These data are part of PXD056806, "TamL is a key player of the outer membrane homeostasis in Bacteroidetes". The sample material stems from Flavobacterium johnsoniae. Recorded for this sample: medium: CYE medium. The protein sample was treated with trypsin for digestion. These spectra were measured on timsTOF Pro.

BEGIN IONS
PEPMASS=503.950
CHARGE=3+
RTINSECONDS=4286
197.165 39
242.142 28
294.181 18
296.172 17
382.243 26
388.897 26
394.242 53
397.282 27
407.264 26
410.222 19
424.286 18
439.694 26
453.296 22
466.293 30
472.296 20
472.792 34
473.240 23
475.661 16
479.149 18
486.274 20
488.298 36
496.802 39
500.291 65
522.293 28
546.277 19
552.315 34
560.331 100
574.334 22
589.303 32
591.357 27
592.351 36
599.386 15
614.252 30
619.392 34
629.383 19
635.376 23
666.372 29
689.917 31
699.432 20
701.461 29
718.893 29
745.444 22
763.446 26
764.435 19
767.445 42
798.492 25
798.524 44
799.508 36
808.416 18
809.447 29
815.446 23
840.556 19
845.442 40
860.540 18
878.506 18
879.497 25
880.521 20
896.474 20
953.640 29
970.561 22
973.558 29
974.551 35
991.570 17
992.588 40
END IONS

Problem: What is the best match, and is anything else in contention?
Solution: GGYLQIDKLDFIK, secure

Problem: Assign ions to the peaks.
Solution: 382.24 is y6^2; 407.26 is y3; 522.29 is y4; 560.33 is y9^2; 635.38 is y5; 878.51 is y7; 973.56 is y8-H2O; 974.55 is y8-NH3; 991.57 is y8